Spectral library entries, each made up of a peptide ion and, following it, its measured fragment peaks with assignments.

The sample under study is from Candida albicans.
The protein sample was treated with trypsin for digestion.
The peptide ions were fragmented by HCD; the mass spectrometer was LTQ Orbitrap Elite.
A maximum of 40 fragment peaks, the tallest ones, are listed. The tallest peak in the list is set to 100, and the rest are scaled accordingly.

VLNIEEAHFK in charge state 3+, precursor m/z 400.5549
101.072 10
102.056 15 Imm-E
110.072 42 Imm-H
120.082 25 Imm-F
129.103 42 y1-H2O
130.087 27 y1-NH3
132.082 11
136.076 19
141.103 19
147.114 46 y1
155.119 23
157.134 18
159.092 27
170.061 27
175.120 31
183.114 35
185.166 76 a2
199.182 10
200.140 100
201.124 15
211.109 13
213.161 19 b2
215.140 12
228.135 31
243.134 11
260.198 20
294.183 13 y2
314.173 12
331.236 9
383.723 11
431.242 11 y3
444.320 12
460.269 16
467.190 10 int(EEAH)
573.365 22
588.329 37
615.341 11
631.323 12 y5
701.413 13
760.366 26 y6
Confidence in the match: very strong

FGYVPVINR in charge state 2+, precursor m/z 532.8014
119.050 2
120.082 27 Imm-F
129.067 4
129.103 4
136.077 100 Imm-Y
147.114 4
169.135 5 int(VP-CO)
171.078 7
175.120 9 y1
177.104 3 a2
185.129 4
189.088 7
197.130 9 int(VP)
201.125 4
205.098 12 b2
213.125 2
217.083 10
221.093 2 int(GY)
228.135 4 int(IN)
235.146 8
272.137 4 y2-NH3
299.689 5 y5++
310.178 4
315.168 4
323.141 3
368.162 20 b3
385.221 3 y3-NH3
402.248 5 y3
428.254 3
439.237 3
501.317 3 y4
537.307 2
581.345 5 y5-NH3
598.371 77 y5
697.439 9 y6
737.422 7
850.511 4
851.500 2
860.507 4 y7
917.523 6 y8
Confidence in the match: very strong